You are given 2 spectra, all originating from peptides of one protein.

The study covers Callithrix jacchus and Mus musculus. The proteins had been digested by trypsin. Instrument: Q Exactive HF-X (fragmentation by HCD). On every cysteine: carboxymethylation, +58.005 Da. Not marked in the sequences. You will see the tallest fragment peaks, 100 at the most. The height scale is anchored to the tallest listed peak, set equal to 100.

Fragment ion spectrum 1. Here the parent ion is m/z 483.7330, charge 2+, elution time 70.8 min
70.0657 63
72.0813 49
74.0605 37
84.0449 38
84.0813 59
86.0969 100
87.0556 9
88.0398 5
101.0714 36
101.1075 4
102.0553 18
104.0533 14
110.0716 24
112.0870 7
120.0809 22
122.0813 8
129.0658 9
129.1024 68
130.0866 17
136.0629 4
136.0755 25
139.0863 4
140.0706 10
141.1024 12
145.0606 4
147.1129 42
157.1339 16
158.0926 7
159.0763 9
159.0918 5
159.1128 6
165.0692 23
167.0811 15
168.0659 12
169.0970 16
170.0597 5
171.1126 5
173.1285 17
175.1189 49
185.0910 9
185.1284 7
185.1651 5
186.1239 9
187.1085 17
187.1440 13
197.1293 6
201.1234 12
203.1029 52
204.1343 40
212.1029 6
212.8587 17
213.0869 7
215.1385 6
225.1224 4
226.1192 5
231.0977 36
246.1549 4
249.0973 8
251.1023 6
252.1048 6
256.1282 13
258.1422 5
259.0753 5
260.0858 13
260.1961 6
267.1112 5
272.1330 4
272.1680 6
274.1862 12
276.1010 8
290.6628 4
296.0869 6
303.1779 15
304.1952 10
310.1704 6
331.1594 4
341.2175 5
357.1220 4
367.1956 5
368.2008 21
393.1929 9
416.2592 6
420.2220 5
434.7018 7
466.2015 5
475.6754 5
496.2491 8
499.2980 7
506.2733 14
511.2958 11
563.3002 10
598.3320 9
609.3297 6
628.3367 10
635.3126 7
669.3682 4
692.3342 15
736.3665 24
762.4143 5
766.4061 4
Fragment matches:
175.1189 y1 +R
393.1929 y3 +SM
506.2733 y4 +L
635.3126 y5 +E
736.3665 y6 +T
231.0977 b2 +TE
158.0926 y1-NH3
213.0869 b2-H2O
74.0605 a1
203.1029 a2
84.0449 imm E-H2O
86.0969 imm L/I
102.0553 imm E
104.0533 imm M
112.0870 imm R-NH3
Plausible peptides:
#1 TETELSMR (high, 99%)

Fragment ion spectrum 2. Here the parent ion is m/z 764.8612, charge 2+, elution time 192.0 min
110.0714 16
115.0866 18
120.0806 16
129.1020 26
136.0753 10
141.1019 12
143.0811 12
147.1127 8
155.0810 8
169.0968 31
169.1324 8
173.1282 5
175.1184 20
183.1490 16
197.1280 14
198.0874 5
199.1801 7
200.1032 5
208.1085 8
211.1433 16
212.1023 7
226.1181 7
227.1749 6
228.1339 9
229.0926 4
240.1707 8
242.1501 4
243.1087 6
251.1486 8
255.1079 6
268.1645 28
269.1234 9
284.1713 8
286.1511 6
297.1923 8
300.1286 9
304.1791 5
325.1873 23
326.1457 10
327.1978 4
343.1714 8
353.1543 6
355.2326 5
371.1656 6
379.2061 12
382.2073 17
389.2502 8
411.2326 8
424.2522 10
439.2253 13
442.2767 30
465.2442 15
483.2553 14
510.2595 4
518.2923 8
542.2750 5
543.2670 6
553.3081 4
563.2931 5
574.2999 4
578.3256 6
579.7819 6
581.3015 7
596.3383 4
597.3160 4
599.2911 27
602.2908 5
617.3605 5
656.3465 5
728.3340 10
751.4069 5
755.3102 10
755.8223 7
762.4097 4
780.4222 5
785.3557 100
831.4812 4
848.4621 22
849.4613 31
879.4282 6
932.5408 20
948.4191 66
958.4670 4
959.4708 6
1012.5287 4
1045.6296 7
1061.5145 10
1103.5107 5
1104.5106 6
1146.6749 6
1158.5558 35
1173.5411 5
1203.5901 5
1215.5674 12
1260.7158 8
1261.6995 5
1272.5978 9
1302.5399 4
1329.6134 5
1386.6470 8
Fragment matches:
175.1184 y1 +R
379.2061 y3 +GF
542.2750 y4 +Y
599.2911 y5 +G
728.3340 y6 +E
785.3557 y7 +G
948.4191 y8 +Y
1061.5145 y9 +L
1158.5558 y10 +P
579.7819 y10^2
1215.5674 y11 +G
1272.5978 y12 +G
1329.6134 y13 +G
1386.6470 y14 +G
143.0811 b2 +AA
200.1032 b3 +G
371.1656 b6 +GGG
581.3015 b8 +PL
353.1543 b6-H2O
563.2931 b8-H2O
115.0866 a2
343.1714 a6
553.3081 a8
212.1023 int. GGP
229.0926 int. GGGG
243.1087 int. AGGG
268.1645 int. GPL
269.1234 int. GGGP
325.1873 int. GGPL
120.0806 imm F
136.0753 imm Y
Plausible peptides:
#1 AAGGGGPLYGEGYGFR (high, 99%)

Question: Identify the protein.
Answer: SRC kinase signaling inhibitor 1 (SRCIN1, F7FFT2, Callithrix jacchus).

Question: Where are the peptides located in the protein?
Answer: AAGGGGPLYGEGYGFR (488-503), TETELSMR (722-729).

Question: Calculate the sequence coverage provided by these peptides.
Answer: 24 of the 1216 residues, or 2%.